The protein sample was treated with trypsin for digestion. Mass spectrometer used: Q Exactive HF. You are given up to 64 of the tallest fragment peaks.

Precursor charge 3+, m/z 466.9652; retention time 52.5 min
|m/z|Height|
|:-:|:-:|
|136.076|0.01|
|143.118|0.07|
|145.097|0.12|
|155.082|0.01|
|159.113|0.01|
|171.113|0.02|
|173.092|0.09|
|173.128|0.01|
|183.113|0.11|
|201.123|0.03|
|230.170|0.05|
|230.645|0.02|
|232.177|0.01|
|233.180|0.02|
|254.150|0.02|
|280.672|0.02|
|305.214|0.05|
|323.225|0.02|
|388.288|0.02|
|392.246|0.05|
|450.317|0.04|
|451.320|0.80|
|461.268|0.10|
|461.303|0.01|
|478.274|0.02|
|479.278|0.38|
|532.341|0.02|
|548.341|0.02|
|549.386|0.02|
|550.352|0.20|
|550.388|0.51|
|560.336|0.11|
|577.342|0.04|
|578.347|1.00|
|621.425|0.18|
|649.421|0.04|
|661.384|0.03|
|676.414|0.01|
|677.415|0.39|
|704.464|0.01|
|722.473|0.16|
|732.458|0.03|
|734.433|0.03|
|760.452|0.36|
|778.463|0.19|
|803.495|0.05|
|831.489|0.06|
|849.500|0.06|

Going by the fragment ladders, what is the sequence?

Neutral precursor mass: 1397.874 Da, from m/z 466.9652 at charge 3+.

The y ions, taken from the C-terminus, build up from water plus a proton (19.018):
y1 451.320: +432.302 = K(+304.21)
y2 550.388: +99.068 = V
y3 621.425: +71.037 = A
y4 722.473: +101.048 = T
MH+ minus the last y ion: 676.41 = residues left unassigned

From the N-terminus, the b series, with one proton (1.007) as its origin:
b1 392.246: +391.239 = S with the terminal +304.21
b2 479.278: +87.032 = S
b3 578.347: +99.069 = V
b4 677.415: +99.068 = V
b5 778.463: +101.048 = T
b6 849.500: +71.037 = A
End of the b ladder to MH+ - H2O: 531.37 = possibly K(+304.21) + V (order not shown)

Sequence matched: [TMTpro]-SSVVTAVK[TMTpro] (theoretical mass 1397.874 Da).

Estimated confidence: 99%
Peak identities: {"143.118": "int. AV-CO", "145.097": "int. TA-CO", "155.082": "int. TA-H2O", "171.113": "int. AV", "173.092": "int. TA", "173.128": "int. VT-CO", "183.113": "int. VT-H2O", "201.123": "int. VT", "305.214": "cleaved tag", "392.246": "b1", "451.320": "y1", "461.268": "b2-H2O", "479.278": "b2", "550.352": "a3", "550.388": "y2", "560.336": "b3-H2O", "578.347": "b3", "621.425": "y3", "649.421": "a4", "677.415": "b4", "704.464": "y4-H2O", "722.473": "y4", "760.452": "b5-H2O", "778.463": "b5", "831.489": "b6-H2O", "849.500": "b6"}